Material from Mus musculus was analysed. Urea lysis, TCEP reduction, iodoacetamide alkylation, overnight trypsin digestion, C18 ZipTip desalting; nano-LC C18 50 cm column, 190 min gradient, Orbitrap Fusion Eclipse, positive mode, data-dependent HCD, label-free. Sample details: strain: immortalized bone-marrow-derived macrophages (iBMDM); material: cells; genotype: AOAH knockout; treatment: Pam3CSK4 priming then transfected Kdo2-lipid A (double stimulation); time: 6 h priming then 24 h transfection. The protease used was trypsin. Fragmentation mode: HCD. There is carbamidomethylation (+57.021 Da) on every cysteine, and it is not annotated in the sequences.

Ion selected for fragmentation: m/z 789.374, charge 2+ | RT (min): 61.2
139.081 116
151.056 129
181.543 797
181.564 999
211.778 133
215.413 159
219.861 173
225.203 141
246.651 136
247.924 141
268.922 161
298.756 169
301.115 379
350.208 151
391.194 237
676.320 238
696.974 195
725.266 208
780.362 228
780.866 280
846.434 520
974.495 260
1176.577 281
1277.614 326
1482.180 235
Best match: NGETTTQGLDGLSER (90%)
PTMs: none; Chemical formula: C62H104N20O28; Monoisotopic mass: 1576.7329 Da; Explained intensity: 40%; Bond coverage: 6 of 14; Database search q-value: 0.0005; Termini: one end was not made by the enzyme; Stretches of unproven order: N1-E3, G8-L9, D10-L12, S13-R15
Peak labels:
139.081 116 none
151.056 129 none
181.543 797 none
181.564 999 none
211.778 133 none
215.413 159 none
219.861 173 none
225.203 141 none
246.651 136 none
247.924 141 none
268.922 161 none
298.756 169 none
301.115 379 b3
350.208 151 none
391.194 237 y3
676.320 238 y6
696.974 195 none
725.266 208 none
780.362 228 precursor-H2O++
780.866 280 precursor-NH3++
846.434 520 y8
974.495 260 y9
1176.577 281 y11
1277.614 326 y12
1482.180 235 none